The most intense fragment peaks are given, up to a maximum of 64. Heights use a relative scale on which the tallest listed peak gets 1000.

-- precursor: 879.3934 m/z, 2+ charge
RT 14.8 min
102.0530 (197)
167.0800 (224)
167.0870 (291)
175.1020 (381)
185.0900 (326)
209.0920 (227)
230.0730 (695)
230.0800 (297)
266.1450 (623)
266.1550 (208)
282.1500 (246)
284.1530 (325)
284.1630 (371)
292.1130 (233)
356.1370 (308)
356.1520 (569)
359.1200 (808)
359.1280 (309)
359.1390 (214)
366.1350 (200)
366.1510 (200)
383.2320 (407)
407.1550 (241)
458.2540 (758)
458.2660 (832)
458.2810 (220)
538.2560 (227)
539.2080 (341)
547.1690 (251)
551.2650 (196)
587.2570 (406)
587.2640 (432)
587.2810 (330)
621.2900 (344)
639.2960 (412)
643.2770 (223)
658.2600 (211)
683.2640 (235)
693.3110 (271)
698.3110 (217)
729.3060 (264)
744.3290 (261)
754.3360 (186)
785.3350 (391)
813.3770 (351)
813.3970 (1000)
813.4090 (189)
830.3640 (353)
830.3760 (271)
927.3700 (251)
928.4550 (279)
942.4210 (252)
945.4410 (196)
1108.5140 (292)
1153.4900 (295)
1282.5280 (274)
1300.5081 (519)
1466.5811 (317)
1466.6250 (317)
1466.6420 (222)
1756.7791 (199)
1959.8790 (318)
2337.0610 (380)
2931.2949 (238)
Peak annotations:
- 175.1020: y2
- 458.2660: y5
- 587.2810: y6
- 813.3970: y8
- 928.4550: y9
- 230.0800: b2
- 359.1200: b3
- 658.2600: b6
- 729.3060: b7
- 830.3640: b8
- 1300.5081: b12
- 698.3110: y7-H2O
- 539.2080: b5-H2O
- 927.3700: b9-H2O
- 1153.4900: b11-H2O
- 1282.5280: b12-H2O
- 1466.5811: b14-H2O
- 266.1550: int(PSV-H2O)
- 284.1630: int(PSV)
- 383.2320: int(PSVV)
- 587.2640: int(PTTATD)
- 639.2960: int(PEEPSV)
- 102.0530: imm E
Assignment: NDEPTTATDPEEPSVVG [very strong, 99%]
Modifications: none
Elemental formula: C72H112N18O33
Monoisotopic mass: 1756.7639 Da
Share of listed intensity explained: 42%
Backbone bonds with an ion: 9 of 16
Residues the ladder does not order: N1-D2, P4-T6, P10-E11, P13-V15, V16-G17

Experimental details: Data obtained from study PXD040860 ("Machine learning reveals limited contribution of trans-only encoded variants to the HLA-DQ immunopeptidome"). This one is from Homo sapiens. Experimental condition: run type: fraction series; strain: IHW09093; material: HLA-homozygous B lymphoblastoid cells; medium: RPMI with 15% fetal bovine serum and sodium pyruvate; extract: HLA-DQ-bound peptides (SPVL3 antibody affinity eluate); fraction: RP-HPLC fraction 18. Enzyme field: none; sample not digested. Mass spectrometer used: TripleTOF 5600.